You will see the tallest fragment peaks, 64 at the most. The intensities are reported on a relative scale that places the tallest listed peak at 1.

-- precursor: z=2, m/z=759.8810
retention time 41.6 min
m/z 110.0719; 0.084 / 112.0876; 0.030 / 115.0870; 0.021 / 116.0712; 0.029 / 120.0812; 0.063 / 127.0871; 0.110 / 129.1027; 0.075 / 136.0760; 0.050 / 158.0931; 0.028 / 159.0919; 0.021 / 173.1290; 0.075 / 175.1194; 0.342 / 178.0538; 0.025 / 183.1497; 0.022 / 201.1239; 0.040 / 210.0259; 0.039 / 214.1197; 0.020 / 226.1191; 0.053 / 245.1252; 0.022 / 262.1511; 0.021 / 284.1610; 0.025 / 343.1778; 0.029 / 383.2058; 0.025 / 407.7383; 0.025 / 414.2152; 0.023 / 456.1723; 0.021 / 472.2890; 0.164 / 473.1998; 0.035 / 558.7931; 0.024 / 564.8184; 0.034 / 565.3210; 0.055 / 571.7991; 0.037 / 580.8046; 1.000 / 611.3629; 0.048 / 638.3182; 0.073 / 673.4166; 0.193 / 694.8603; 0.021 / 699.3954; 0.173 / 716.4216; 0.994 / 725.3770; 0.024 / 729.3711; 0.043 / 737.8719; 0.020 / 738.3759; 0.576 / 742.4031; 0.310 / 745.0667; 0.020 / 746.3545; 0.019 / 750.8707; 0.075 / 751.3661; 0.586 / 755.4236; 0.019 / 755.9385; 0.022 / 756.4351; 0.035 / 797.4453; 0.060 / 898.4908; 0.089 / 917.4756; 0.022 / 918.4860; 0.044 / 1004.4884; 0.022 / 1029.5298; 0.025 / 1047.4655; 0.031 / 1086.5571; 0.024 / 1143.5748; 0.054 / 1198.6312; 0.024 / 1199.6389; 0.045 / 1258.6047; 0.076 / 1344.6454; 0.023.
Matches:
* [+43.0058]-SIDGGMTWRPISR | high
Formula: C64H103N21O20S; Monoisotopic mass: 1517.7409 Da; Precursor mass error: +4.3 ppm; Share of listed intensity explained: 48%; Protein match: Photosynthesis system II assembly factor Ycf48/Hcf136-like domain-containing protein (NITINOP_2796, A0A0S4KX13); Position in protein: 251-263; Species: Candidatus Nitrospira
Explained peaks:
175.1194,y1
262.1511,y2
472.2890,y4
407.7383,y6 2+
580.8046,y10 2+
638.3182,y11 2+
694.8603,y12 2+
473.1998,b5
1047.4655,b9
1344.6454,b12
158.0931,y1-NH3
245.1252,y2-NH3
611.3629,y5-NH3
797.4453,y6-NH3
898.4908,y7-NH3
1029.5298,y8-NH3
1086.5571,y9-NH3
1143.5748,y10-NH3
571.7991,y10-H2O 2+
1258.6047,y11-NH3
226.1191,b2-H2O
750.8707,parent-H2O 2+
751.3661,parent-NH3 2+
173.1290,internal IS-CO
201.1239,internal IS
112.0876,Imm-R-NH3
159.0919,Imm-W

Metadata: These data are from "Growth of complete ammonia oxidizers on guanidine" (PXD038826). Organism of origin: Candidatus Nitrospira inopinata. Digestion: trypsin. The fragmentation method was HCD, and the measurements were made on Q Exactive HF.